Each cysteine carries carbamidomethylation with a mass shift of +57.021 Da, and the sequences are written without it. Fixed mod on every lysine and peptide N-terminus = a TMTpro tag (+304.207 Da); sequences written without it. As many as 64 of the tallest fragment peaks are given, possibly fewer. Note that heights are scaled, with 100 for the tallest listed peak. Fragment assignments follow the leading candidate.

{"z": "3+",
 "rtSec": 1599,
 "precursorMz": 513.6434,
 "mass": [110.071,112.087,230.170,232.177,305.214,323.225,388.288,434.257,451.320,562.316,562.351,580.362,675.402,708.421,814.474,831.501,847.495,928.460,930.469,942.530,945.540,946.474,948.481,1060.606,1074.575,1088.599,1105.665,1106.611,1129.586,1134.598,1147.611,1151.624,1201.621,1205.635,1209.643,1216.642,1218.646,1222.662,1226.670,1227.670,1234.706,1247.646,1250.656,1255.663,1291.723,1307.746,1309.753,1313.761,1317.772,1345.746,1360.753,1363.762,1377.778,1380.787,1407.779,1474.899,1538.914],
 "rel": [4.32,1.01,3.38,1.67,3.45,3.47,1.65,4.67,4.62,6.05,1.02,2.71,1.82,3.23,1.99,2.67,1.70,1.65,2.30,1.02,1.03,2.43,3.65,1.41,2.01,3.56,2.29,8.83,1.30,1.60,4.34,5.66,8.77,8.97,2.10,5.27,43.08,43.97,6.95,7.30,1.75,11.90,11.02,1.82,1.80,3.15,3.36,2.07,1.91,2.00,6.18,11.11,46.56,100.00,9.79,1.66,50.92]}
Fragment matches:
112.087  imm. R-NH3
305.214  cleaved tag
434.257  b1
451.320  y1
562.316  b2
562.351  y2-H2O
580.362  y2
675.402  b3
708.421  y3
814.474  b4-NH3
831.501  b4
847.495  y4-NH3
942.530  b5-NH3
1060.606  a6
1088.599  b6
1105.665  y6
1538.914  parent
Best candidate: EQLRQEK - probable
Molecular formula: C54[13C]14H117N15[15N]4O20
Mass error: +0.7 ppm
Matched intensity: 19%
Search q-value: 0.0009
Observed mass: 1537.908 Da
Order taken from the database: none

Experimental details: The sample was taken from Rattus norvegicus. Conditions of this sample: material: hippocampus; time: aged (70 weeks old at start); tmt mix: ethanol gavage and water gavage rats; fraction: 23. The protease used was trypsin. The experiment used Q Exactive HF as its mass spectrometer.